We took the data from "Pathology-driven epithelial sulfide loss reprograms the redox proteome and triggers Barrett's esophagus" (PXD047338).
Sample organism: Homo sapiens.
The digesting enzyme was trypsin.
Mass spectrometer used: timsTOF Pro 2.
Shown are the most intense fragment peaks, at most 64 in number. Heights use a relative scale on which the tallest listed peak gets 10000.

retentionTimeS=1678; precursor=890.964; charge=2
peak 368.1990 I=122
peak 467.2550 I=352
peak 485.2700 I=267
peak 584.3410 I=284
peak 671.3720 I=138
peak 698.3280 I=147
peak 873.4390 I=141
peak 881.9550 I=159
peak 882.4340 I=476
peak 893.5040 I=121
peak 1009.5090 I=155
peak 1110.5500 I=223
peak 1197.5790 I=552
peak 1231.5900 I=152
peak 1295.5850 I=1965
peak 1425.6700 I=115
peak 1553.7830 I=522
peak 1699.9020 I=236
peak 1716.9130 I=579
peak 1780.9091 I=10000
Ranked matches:
#1 LNKEVSTNTAM[Oxidation]IQTSK, 90%
PTMs: oxidation on M11
Formula: C73H129N21O28S
Calculated monoisotopic mass: 1779.9037 Da
Explained intensity: 79%
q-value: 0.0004
Taxon: Homo sapiens
Peptide ends: one end was not made by the enzyme
Order taken from the database: L1-N2, N8-K16
Peaks accounted for: {"y9": 1009.5090, "y10": 1110.5500, "y11": 1197.5790, "y13": 1425.6700, "y14": 1553.7830, "b4": 485.2700, "b5": 584.3410, "b6": 671.3720, "b4-H2O": 467.2550, "parent-H2O(2+)": 881.9550, "parent-NH3(2+)": 882.4340, "parent": 1780.9091}